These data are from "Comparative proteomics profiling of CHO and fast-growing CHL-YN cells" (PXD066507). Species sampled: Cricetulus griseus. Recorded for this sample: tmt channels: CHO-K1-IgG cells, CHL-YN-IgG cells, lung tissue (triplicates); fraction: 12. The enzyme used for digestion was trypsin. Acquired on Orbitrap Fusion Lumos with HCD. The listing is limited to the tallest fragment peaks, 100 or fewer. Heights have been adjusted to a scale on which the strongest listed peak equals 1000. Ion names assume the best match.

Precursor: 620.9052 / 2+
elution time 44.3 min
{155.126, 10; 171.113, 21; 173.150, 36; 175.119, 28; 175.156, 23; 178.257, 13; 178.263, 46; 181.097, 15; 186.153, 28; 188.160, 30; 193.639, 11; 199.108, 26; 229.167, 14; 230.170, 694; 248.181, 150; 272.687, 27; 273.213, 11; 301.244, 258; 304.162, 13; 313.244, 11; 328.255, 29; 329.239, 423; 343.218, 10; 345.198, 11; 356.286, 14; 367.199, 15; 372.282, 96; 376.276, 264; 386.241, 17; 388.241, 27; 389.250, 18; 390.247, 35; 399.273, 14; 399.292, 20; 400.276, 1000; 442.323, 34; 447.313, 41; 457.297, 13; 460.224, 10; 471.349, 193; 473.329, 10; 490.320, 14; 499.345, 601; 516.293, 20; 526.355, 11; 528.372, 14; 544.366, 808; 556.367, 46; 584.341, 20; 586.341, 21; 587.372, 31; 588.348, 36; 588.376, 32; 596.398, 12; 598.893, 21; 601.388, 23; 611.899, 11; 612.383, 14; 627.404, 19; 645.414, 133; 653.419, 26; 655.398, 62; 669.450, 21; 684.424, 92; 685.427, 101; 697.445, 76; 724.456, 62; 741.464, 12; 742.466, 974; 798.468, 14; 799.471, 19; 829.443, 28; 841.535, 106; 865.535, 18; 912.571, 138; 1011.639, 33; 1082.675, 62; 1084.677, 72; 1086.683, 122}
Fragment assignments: 376.276 is y1 +K[TMT6plex], 447.313 is y2 +A, 544.366 is y3 +P, 645.414 is y4 +T, 742.466 is y5 +P, 841.535 is y6 +V, 912.571 is y7 +A, 329.239 is b1 +[TMT6plex]-V, 400.276 is b2 +A, 499.345 is b3 +V, 596.398 is b4 +P, 697.445 is b5 +T, 865.535 is b7 +PA, 526.355 is y3-H2O, 627.404 is y4-H2O, 724.456 is y5-H2O, 301.244 is a1, 372.282 is a2, 471.349 is a3, 669.450 is a5, 611.899 is p-H2O++, 171.113 is internal-AV, 181.097 is internal-PT-H2O, 199.108 is internal-PT, 367.199 is internal-PTPA, 230.170 is tag ion
Peptide: [TMT6plex]-VAVPTPAK[TMT6plex]
ID confidence: very high
Modifications: a TMT 6/10/11-plex tag on the N-terminus and a TMT 6/10/11-plex tag on K8 | Monoisotopic mass: 1239.7957 Da | Bond coverage: 7 of 7 | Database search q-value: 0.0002 | Measured neutral mass: 1239.796 Da | Residues the ladder does not order: none